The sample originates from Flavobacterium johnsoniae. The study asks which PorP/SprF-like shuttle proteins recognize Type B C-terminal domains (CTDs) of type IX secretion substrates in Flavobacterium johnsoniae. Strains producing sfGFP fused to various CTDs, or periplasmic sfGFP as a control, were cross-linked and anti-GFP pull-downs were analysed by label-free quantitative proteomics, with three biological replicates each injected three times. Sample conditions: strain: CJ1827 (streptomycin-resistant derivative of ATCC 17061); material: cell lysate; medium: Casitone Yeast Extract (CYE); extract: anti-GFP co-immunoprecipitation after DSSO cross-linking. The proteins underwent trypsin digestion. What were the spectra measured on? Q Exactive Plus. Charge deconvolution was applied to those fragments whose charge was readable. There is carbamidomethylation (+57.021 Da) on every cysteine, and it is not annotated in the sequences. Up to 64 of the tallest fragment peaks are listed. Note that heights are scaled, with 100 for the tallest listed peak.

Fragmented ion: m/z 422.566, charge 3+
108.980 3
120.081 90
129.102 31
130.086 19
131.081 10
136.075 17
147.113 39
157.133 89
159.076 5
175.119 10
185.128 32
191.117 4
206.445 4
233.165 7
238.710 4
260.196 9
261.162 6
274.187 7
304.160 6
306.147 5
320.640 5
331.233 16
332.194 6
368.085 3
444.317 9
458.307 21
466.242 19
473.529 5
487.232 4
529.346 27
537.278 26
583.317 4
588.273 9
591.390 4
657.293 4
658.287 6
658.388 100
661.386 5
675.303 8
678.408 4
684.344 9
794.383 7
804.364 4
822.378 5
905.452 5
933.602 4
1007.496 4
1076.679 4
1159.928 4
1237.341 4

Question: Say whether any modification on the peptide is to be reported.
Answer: No.

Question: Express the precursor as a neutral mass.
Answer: The calculation (m/z − 1.00728) × 3 returns 1264.676 Da.

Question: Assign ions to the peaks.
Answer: 147.113 (y1+ +K); 260.196 (y2+ +I); 331.233 (y3+ +A); 444.317 (y4+ +I); 591.390 (y5+ +F); 588.273 (b5+); 675.303 (b6+ +S); 822.378 (b7+ +F); 129.102 (y1-H2O+); 130.086 (y1-NH3+); 661.386 (y6-NH3+); 657.293 (b6-H2O+); 804.364 (b7-H2O+); 794.383 (a7+); 332.194 (internal-FIA); 120.081 (Imm-F)

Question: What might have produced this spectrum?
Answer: TSRQDSFIAIK
Confidence: 99%

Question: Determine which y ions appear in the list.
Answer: y1, y2, y3, y4 and y5.

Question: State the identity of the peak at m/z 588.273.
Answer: m/z 588.273 is b5+: the first 5 residues (TSRQD), charge 1+.